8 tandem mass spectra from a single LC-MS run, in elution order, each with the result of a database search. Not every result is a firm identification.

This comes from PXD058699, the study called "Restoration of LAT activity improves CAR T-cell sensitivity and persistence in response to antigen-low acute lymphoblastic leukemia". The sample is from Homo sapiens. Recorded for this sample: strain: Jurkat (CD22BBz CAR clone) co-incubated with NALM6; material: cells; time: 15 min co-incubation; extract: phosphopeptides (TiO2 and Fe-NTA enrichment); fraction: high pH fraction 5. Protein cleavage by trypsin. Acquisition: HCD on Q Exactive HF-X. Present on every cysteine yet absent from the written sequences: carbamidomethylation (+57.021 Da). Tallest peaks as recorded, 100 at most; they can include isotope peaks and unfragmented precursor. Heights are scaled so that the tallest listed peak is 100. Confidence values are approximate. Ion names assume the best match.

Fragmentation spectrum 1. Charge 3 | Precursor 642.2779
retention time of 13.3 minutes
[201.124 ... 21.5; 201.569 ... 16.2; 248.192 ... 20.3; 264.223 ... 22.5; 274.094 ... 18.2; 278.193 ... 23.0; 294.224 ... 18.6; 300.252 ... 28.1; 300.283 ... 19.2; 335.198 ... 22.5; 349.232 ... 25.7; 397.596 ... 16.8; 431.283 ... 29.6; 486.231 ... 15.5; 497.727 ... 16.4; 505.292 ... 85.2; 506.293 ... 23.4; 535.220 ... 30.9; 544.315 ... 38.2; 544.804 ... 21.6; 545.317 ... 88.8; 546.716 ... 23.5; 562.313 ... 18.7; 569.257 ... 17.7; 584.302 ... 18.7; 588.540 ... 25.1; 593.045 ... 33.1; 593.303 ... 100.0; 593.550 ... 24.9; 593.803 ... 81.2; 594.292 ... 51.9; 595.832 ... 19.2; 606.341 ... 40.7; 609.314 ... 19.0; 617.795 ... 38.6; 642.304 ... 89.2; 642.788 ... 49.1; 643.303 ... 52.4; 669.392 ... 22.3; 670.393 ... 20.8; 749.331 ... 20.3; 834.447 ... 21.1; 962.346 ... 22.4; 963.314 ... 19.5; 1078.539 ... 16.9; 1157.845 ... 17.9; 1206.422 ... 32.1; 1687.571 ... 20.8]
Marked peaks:
| m/z | ion |
|---|---|
| 505.292 | y4 |
| 606.341 | y5 +T |
| 834.447 | y7 +DL |
| 1078.539 | y9 +DE |
| 962.346 | b8 |
| 1206.422 | b10 +ED |
| 749.331 | b7-H3PO4 |
| 506.293 | y4+i |
What it could be:
* SR(+6)SS(ph)NNDDEDLTPEQK(+4), 30%
* SR(+6)S(ph)SNNDDEDLTPEQK(+4), 30%
* S(ph)R(+6)SSNNDDEDLTPEQK(+4), 25%
Too few site-determining ions to place the modification firmly.

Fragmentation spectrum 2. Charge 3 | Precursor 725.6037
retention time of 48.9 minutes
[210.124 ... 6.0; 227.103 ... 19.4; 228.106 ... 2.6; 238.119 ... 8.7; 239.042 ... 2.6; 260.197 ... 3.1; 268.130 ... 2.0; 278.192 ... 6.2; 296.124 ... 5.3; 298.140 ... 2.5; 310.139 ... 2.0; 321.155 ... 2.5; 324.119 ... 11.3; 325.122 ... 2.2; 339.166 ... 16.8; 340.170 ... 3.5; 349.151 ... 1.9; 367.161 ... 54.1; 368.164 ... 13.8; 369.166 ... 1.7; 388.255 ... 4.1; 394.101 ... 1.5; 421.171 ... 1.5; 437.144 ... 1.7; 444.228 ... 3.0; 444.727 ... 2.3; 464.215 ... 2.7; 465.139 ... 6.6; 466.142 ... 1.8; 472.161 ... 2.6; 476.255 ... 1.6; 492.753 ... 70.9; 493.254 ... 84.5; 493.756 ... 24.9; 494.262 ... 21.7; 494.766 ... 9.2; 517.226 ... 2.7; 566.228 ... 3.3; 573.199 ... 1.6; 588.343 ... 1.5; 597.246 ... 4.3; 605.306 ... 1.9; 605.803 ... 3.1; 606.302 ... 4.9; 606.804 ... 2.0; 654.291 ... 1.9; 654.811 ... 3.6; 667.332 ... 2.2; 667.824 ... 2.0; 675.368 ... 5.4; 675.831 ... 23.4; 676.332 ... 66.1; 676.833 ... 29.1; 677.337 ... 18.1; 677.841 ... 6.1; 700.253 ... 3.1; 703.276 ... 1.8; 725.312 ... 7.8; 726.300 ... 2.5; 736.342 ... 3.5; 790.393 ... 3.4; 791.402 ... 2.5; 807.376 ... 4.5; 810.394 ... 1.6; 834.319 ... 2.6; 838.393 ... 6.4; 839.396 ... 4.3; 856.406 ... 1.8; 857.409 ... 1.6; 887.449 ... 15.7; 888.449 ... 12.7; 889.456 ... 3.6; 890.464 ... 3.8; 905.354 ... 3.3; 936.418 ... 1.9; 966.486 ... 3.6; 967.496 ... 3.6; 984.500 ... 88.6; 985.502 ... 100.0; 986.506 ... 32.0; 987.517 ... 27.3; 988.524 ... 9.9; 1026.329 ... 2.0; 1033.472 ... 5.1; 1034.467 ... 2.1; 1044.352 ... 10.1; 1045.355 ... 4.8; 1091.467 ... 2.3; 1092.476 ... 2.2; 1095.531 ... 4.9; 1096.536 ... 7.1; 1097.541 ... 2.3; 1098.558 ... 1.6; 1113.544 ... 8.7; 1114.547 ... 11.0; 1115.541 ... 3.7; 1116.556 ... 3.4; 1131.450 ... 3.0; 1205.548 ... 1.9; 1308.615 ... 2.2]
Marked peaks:
| m/z | ion |
|---|---|
| 278.192 | y2 +PR(+6) |
| 703.276 | y5 +EES(ph) |
| 834.319 | y6 +M |
| 905.354 | y7 +A |
| 1131.450 | y9 +PE |
| 566.228 | y9^2 |
| 472.161 | b4 |
| 700.253 | b6 +PM |
| 1044.352 | b10 |
| 476.255 | y4-H3PO4 |
| 736.342 | y6-H3PO4 |
| 807.376 | y7-H3PO4 |
| 936.418 | y8-H3PO4 |
| 1033.472 | y9-H3PO4 |
| 1034.467 | y9-H3PO4+i |
| 1045.355 | b10+i |
What it could be:
* HSCSPMGDGDPEAMEES(ph)PR(+6), 90%
Theoretical neutral mass: 2173.7847 Da
Error: +2.1 ppm
Matched intensity: 6%

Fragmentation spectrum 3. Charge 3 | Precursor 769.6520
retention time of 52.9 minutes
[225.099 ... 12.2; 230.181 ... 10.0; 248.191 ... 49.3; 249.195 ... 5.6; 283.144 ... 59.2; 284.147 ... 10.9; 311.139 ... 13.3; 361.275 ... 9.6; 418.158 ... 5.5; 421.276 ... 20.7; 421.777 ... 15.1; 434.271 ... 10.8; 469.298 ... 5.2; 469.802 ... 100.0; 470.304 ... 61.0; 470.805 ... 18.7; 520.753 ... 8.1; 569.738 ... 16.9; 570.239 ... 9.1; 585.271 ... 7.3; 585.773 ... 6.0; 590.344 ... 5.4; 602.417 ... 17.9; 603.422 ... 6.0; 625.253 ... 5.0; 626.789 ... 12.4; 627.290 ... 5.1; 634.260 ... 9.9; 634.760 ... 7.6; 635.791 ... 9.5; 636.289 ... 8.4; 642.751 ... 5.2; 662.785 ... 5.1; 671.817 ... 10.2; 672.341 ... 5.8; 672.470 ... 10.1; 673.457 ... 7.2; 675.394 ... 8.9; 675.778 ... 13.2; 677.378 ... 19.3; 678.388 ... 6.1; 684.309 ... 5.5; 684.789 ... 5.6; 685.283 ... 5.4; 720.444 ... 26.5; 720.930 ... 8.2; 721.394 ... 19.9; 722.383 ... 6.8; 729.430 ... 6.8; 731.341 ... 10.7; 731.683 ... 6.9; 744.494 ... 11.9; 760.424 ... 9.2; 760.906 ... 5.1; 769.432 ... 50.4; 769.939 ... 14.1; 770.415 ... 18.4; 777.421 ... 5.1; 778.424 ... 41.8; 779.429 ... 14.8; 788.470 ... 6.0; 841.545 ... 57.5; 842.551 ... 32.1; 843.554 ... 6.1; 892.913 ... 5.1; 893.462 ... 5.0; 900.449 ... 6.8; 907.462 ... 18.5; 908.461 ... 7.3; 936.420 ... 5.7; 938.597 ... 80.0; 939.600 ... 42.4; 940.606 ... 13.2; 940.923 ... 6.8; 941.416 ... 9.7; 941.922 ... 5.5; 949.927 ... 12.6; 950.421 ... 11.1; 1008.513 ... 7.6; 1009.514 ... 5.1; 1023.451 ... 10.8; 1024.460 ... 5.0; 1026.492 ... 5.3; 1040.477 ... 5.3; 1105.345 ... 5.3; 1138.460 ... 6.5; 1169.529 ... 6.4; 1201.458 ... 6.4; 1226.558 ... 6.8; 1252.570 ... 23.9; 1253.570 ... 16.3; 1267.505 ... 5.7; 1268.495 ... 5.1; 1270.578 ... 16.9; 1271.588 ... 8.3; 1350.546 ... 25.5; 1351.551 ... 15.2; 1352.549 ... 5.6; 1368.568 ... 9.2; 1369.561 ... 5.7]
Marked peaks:
| m/z | ion |
|---|---|
| 248.191 | y2 +PK(+4) |
| 361.275 | y3 +L |
| 590.344 | y5 +ND |
| 677.378 | y6 +S |
| 778.424 | y7 +T |
| 907.462 | y8 +E |
| 1008.513 | y9 +T |
| 311.139 | b2 +YF |
| 230.181 | y2-H2O |
| 949.927 | y17-H3PO4^2 |
| 1023.451 | y18-H3PO4^2 |
| 1201.458 | b10-H3PO4 |
| 283.144 | a2 |
| 418.158 | internal TSND |
| 249.195 | y2+i |
| 284.147 | a2+i |
| 779.429 | y7+i |
| 908.461 | y8+i |
| 950.421 | y17-H3PO4^2+i |
| 1009.514 | y9+i |
What it could be:
* YFDNK(+4)DDDS(ph)DTETSNDLPK(+4), 98%
Theoretical neutral mass: 2305.9351 Da
Error: -0.4 ppm
Matched intensity: 22%

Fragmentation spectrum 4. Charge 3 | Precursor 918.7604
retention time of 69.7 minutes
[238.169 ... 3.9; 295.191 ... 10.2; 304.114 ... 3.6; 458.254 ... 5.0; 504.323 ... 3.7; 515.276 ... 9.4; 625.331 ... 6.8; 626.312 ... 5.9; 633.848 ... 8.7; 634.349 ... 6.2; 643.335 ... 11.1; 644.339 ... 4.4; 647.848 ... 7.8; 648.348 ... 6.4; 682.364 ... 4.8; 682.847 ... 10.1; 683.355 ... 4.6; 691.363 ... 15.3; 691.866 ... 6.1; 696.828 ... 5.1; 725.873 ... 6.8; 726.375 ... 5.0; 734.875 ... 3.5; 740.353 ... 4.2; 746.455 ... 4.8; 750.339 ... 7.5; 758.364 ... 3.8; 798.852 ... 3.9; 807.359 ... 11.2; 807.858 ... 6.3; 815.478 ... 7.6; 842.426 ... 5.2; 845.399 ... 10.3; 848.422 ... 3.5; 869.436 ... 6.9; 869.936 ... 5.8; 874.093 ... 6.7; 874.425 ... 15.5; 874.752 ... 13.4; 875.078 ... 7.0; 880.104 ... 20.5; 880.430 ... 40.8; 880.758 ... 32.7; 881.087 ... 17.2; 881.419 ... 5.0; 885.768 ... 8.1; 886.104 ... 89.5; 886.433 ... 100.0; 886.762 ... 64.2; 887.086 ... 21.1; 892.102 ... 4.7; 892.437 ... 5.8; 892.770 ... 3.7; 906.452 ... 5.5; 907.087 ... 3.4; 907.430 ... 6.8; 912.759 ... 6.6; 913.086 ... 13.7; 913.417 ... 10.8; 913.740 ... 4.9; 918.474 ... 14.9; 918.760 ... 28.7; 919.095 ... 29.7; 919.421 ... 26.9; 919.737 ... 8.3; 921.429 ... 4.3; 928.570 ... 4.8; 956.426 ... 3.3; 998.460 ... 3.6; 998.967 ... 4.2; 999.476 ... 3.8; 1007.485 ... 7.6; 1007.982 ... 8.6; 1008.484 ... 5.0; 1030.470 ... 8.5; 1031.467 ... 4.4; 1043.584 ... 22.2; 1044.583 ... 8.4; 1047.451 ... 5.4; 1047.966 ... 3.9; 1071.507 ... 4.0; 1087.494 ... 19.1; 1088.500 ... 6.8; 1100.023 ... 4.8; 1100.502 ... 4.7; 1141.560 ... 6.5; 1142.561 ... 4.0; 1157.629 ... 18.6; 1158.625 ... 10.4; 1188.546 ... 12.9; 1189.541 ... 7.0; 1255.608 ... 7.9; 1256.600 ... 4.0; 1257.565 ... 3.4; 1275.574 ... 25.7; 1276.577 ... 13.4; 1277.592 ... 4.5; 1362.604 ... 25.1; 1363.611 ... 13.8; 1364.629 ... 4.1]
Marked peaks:
| m/z | ion |
|---|---|
| 238.169 | y2 +SK(+4) |
| 295.191 | y3 +G |
| 458.254 | y4 +Y |
| 515.276 | y5 +G |
| 643.335 | y6 +Q |
| 758.364 | y7 +D |
| 845.399 | y8 +S |
| 1030.470 | y10 +GQ |
| 1087.494 | y11 +G |
| 1188.546 | y12 +T |
| 1275.574 | y13 +S |
| 1362.604 | y14 +S |
| 750.339 | y15^2 +H |
| 807.359 | y16^2 +N |
| 504.323 | b4 |
| 746.455 | b6 +LE |
| 1141.560 | b9 +S(ph)ID |
| 1255.608 | b10 +N |
| 696.828 | b11^2 +H |
| 740.353 | b12^2 +S |
| 625.331 | y6-H2O |
| 626.312 | y6-NH3 |
| 1257.565 | y13-H2O |
| 798.852 | y16-NH3^2 |
| 815.478 | b7-H3PO4 |
| 1043.584 | b9-H3PO4 |
| 1157.629 | b10-H3PO4 |
| 647.848 | b11-H3PO4^2 |
| 691.363 | b12-H3PO4^2 |
| 734.875 | b13-H3PO4^2 |
| 842.426 | b16-H3PO4^2 |
| 906.452 | b17-H3PO4^2 |
| 1007.485 | b19-H3PO4^2 |
| 1047.966 | b19-NH3^2 |
| 1071.507 | b20-H3PO4^2 |
| 1100.023 | b21-H3PO4^2 |
| 886.104 | prec-H3PO4^3 |
| 912.759 | prec-H2O^3 |
| 913.086 | prec-NH3^3 |
| 918.760 | prec^3 |
| 644.339 | y6+i |
| 648.348 | b11-H3PO4^2+i |
| 691.866 | b12-H3PO4^2+i |
| 807.858 | y16^2+i |
| 886.433 | prec-H3PO4^3+i |
| 886.762 | prec-H3PO4^3+2i |
| 913.417 | prec-NH3^3+i |
| 919.095 | prec^3+i |
| 919.421 | prec^3+2i |
| 1007.982 | b19-H3PO4^2+i |
| 1008.484 | b19-H3PO4^2+2i |
| 1031.467 | y10+i |
| 1044.583 | b9-H3PO4+i |
| 1088.500 | y11+i |
| 1142.561 | b9+i |
| 1158.625 | b10-H3PO4+i |
| 1189.541 | y12+i |
| 1256.600 | b10+i |
| 1276.577 | y13+i |
| 1363.611 | y14+i |
What it could be:
* DLIR(+6)LES(ph)IDNHSSTGGQSDQGYGSK(+4), 99%
Theoretical neutral mass: 2753.2539 Da
Error: +2.0 ppm
Matched intensity: 70%

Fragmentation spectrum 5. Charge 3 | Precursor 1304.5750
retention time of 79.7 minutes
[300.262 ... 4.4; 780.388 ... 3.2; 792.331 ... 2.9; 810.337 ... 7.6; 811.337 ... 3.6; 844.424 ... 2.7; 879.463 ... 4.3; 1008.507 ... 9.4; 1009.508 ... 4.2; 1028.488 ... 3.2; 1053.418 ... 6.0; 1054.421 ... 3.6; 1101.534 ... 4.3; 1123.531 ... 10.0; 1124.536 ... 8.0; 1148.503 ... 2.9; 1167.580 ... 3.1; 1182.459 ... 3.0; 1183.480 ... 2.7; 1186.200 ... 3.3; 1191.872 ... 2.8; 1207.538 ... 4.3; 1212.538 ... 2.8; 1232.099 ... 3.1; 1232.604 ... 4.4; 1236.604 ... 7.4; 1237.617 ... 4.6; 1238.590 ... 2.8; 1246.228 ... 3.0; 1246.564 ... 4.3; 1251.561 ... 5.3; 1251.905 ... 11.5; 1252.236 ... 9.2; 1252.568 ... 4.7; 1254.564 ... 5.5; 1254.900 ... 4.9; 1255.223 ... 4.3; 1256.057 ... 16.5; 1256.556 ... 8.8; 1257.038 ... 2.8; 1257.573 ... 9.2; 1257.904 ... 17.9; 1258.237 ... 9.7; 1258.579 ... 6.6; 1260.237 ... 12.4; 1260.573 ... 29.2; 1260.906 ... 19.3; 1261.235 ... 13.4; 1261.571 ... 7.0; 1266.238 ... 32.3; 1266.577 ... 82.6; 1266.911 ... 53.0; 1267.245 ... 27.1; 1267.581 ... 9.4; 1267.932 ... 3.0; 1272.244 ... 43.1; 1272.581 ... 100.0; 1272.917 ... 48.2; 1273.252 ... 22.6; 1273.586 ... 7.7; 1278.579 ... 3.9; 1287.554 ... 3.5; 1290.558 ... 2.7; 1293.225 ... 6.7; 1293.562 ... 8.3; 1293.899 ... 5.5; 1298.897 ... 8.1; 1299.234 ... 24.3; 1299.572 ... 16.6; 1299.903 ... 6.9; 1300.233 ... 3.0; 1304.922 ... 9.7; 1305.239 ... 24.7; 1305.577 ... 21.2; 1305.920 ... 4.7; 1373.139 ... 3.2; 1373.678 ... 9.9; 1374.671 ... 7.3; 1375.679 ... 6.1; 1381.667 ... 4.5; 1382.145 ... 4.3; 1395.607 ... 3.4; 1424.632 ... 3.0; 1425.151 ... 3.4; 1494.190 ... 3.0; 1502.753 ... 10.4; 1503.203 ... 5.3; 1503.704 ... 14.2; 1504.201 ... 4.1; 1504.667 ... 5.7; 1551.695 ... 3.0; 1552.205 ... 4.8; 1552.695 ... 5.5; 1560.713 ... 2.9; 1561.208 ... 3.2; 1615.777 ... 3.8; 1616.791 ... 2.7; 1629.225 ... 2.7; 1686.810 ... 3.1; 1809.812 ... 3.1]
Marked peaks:
| m/z | ion |
|---|---|
| 780.388 | y6 |
| 879.463 | y7 +V |
| 1008.507 | y8 +E |
| 1123.531 | y9 +D |
| 1236.604 | y10 +I |
| 1373.678 | y11 +H |
| 1615.777 | y13 +IE |
| 1686.810 | y14 +A |
| 1551.695 | y26^2 |
| 810.337 | b7 |
| 1053.418 | b10 +GAD |
| 1182.459 | b11 +E |
| 792.331 | b7-H2O |
| 1298.897 | prec-NH3^3 |
| 811.337 | b7+i |
| 1009.508 | y8+i |
| 1054.421 | b10+i |
| 1124.536 | y9+i |
| 1237.617 | y10+i |
| 1299.234 | prec-NH3^3+i |
| 1299.572 | prec-NH3^3+2i |
| 1299.903 | prec-NH3^3+3i |
| 1374.671 | y11+i |
| 1375.679 | y11+2i |
| 1552.205 | y26^2+i |
| 1552.695 | y26^2+2i |
| 1616.791 | y13+i |
What it could be:
* ELNSNHDGADETS(ph)EK(+4)EQQEAIEHIDEVQNEIDR(+6), 55%
* ELNSNHDGADET(ph)SEK(+4)EQQEAIEHIDEVQNEIDR(+6), 40%
Too few site-determining ions to place the modification firmly.

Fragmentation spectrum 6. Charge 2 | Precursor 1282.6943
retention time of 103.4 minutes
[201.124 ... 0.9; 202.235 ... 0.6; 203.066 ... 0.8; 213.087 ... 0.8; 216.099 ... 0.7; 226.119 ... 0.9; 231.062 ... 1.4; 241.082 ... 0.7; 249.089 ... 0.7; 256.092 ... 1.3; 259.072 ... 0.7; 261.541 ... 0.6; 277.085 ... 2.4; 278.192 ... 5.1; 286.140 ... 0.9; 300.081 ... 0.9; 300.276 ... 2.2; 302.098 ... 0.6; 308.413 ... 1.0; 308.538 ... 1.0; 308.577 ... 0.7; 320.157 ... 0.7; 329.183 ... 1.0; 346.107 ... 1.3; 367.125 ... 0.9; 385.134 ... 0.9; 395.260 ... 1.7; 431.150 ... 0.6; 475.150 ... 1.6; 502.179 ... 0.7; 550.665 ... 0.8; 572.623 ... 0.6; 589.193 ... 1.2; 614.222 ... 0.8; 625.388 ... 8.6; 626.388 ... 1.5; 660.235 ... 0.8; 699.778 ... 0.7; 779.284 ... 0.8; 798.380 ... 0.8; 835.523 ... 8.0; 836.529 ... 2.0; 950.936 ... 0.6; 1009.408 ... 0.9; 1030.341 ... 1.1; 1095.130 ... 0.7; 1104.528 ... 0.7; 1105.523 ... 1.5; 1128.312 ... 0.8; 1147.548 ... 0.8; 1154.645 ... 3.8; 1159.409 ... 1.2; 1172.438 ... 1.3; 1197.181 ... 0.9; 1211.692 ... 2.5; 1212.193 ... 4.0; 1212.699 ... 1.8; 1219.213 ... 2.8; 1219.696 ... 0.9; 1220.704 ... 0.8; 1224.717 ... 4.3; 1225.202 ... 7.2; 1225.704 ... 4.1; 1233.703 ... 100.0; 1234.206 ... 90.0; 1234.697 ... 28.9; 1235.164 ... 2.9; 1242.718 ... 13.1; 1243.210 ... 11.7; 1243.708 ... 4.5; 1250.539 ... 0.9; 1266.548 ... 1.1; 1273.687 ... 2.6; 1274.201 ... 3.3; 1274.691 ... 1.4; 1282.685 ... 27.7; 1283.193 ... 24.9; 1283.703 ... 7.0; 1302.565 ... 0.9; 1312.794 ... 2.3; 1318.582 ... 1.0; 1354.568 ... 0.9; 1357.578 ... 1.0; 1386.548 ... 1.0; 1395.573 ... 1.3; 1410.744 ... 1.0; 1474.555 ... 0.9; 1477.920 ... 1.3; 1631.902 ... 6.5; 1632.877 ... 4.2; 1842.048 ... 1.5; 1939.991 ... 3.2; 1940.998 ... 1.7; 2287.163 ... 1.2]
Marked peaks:
| m/z | ion |
|---|---|
| 278.192 | y2 +PR(+6) |
| 625.388 | y5 +PHI |
| 835.523 | y7 +PI |
| 1410.744 | y12 |
| 216.099 | b2 +TN |
| 329.183 | b3 +I |
| 1154.645 | b10 |
| 1939.991 | b17 |
| 2287.163 | b20 +PHI |
| 1312.794 | y12-H3PO4 |
| 1631.902 | b15-H3PO4 |
| 1842.048 | b17-H3PO4 |
| 1095.130 | b20-H3PO4^2 |
| 1233.703 | prec-H3PO4^2 |
| 1273.687 | prec-H2O^2 |
| 1282.685 | prec^2 |
| 626.388 | y5+i |
| 836.529 | y7+i |
| 1234.206 | prec-H3PO4^2+i |
| 1234.697 | prec-H3PO4^2+2i |
| 1283.193 | prec^2+i |
| 1283.703 | prec^2+2i |
| 1940.998 | b17+i |
What it could be:
* TNILQYASTR(+6)PPTLS(ph)PIPHIPR(+6), 55%

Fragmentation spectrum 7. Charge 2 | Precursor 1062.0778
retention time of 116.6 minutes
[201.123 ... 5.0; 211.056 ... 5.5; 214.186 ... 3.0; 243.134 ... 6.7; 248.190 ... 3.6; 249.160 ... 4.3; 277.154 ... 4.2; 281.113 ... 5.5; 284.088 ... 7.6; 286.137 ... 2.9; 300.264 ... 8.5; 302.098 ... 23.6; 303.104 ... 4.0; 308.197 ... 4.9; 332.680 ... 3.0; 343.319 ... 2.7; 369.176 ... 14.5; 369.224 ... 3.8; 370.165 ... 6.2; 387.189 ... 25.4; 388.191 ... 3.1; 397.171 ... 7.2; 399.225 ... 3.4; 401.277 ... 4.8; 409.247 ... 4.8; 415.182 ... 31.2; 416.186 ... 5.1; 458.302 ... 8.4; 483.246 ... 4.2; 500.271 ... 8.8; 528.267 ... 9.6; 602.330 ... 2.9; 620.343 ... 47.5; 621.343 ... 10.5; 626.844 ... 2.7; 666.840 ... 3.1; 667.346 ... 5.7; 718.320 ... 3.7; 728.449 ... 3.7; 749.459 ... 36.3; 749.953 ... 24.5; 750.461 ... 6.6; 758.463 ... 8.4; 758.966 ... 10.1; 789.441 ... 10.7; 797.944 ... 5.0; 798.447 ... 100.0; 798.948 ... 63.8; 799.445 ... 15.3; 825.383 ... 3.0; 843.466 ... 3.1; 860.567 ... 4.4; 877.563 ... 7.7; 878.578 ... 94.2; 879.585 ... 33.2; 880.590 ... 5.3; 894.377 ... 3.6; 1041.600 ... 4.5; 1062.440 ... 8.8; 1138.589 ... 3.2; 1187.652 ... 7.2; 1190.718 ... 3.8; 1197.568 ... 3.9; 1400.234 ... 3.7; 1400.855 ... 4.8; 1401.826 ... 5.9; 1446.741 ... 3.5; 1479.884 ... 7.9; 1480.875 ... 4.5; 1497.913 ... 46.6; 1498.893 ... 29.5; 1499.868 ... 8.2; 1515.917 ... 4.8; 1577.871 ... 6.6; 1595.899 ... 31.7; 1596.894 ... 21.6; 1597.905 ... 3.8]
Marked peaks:
| m/z | ion |
|---|---|
| 401.277 | y3 +HLK(+4) |
| 458.302 | y4 +G |
| 878.578 | y8 |
| 1187.652 | y11 +GAT(ph) |
| 1595.899 | y15 |
| 798.447 | y15^2 |
| 302.098 | b3 +EGD |
| 415.182 | b4 +I |
| 528.267 | b5 +I |
| 1190.718 | y12-H3PO4 |
| 1400.855 | y14-H3PO4 |
| 1497.913 | y15-H3PO4 |
| 1577.871 | y15-H2O |
| 749.459 | y15-H3PO4^2 |
| 789.441 | y15-H2O^2 |
| 284.088 | b3-H2O |
| 397.171 | b4-H2O |
| 387.189 | a4 |
| 500.271 | a5 |
| 286.137 | internal GDI |
| 308.197 | internal IPP |
| 399.225 | internal GDII |
| 409.247 | internal PPLT |
| 303.104 | b3+i |
| 388.191 | a4+i |
| 416.186 | b4+i |
| 798.948 | y15^2+i |
| 799.445 | y15^2+2i |
| 879.585 | y8+i |
| 880.590 | y8+2i |
| 1596.894 | y15+i |
| 1597.905 | y15+2i |
What it could be:
* EGDIIPPLTGAT(ph)PPLIGHLK(+4), 90%
Theoretical neutral mass: 2122.1377 Da
Error: +1.6 ppm
Matched intensity: 66%

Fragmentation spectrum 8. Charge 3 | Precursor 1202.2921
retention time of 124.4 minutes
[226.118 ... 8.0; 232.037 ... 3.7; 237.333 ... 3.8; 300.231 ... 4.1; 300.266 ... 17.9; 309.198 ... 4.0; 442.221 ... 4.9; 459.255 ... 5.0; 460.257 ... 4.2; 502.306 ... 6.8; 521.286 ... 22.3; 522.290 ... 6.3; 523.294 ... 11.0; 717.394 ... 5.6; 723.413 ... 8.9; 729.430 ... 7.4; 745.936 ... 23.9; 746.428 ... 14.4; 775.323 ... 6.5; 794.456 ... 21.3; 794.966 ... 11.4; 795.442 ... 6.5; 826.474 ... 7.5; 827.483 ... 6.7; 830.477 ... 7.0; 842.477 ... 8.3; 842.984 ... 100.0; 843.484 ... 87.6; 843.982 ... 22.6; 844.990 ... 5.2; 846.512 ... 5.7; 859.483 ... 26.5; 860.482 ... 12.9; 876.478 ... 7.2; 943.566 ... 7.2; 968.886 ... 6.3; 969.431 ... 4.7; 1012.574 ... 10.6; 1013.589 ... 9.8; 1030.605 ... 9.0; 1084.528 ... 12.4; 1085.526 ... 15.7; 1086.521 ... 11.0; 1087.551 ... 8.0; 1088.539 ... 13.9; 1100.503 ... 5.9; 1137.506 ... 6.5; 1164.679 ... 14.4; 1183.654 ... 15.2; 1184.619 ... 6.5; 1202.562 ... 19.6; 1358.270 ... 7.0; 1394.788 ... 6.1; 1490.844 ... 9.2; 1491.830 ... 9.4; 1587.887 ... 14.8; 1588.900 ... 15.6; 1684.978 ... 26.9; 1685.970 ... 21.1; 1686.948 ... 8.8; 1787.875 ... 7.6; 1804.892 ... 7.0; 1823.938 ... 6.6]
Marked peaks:
| m/z | ion |
|---|---|
| 521.286 | y5 |
| 859.483 | y8 +PQL |
| 1183.654 | y11 +PQV |
| 1490.844 | y14 +PPL |
| 745.936 | y14^2 |
| 1587.887 | y15 +P |
| 794.456 | y15^2 |
| 1684.978 | y16 +P |
| 842.984 | y16^2 |
| 226.118 | internal PQ |
| 502.306 | internal PPPPL |
| 522.290 | y5+i |
| 843.484 | y16^2+i |
| 843.982 | y16^2+2i |
| 860.482 | y8+i |
| 1588.900 | y15+i |
| 1685.970 | y16+i |
What it could be:
* DSFS(ph)ATTTPPPPSQLLLSPPPPLPQVPQLPSEGK(+4), 15%
* DSFSATTT(ph)PPPPSQLLLSPPPPLPQVPQLPSEGK(+4), 15%
* DS(ph)FSATTTPPPPSQLLLSPPPPLPQVPQLPSEGK(+4), 10%
* DSFSAT(ph)TTPPPPSQLLLSPPPPLPQVPQLPSEGK(+4), 5%
Too few site-determining ions to place the modification firmly.